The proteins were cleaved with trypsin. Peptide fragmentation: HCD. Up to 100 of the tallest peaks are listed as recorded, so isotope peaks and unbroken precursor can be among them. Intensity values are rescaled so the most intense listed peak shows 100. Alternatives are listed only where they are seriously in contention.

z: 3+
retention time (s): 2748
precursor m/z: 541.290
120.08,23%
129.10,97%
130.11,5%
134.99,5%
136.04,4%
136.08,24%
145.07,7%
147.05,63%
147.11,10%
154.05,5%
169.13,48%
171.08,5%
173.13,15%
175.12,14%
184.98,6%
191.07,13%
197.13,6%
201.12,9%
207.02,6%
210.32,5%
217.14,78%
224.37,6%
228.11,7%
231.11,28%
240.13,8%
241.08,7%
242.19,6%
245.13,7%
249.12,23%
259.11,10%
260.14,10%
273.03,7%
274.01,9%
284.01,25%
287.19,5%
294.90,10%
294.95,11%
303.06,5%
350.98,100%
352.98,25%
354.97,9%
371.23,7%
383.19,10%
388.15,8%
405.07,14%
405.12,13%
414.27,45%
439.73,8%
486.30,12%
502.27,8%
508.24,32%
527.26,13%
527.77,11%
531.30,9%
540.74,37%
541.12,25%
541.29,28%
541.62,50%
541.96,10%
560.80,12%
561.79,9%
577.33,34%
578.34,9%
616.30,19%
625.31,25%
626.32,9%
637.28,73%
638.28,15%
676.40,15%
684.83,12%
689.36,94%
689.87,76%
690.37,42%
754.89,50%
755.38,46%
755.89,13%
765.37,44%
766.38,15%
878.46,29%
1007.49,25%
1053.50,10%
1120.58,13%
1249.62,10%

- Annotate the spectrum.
  175.12: y1 +R, 508.24: y4 +MMA, 637.28: y5 +E, 765.37: y6 +K, 383.19: y6²⁺, 878.46: y7 +I, 439.73: y7²⁺, 1007.49: y8 +E, 1120.58: y9 +L, 560.80: y9²⁺, 1249.62: y10 +E, 625.31: y10²⁺, 689.36: y11²⁺ +K, 754.89: y12²⁺ +M, 245.13: b2 +IM, 502.27: b4 +KE, 616.30: y10-H2O²⁺, 217.14: a2, 541.29: parent³⁺, 371.23: int KEL, 541.62: parent³⁺+i, 638.28: y5+i, 689.87: y11²⁺+i, 690.37: y11²⁺+2i, 755.38: y12²⁺+i, 755.89: y12²⁺+2i, 766.38: y6+i

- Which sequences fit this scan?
  #1 IMKELEIKEMMAR: 90%

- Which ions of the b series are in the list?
  b2 and b4.

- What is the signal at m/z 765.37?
  m/z: 765.37 | Ion: y6 | Description: the last 6 residues (KEMMAR), charge 1+

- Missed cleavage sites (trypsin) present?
  Missed sites: 2, after K3 and K8.

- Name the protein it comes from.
  Rho-associated protein kinase 2 (ROCK2, O75116), residues 944 to 956.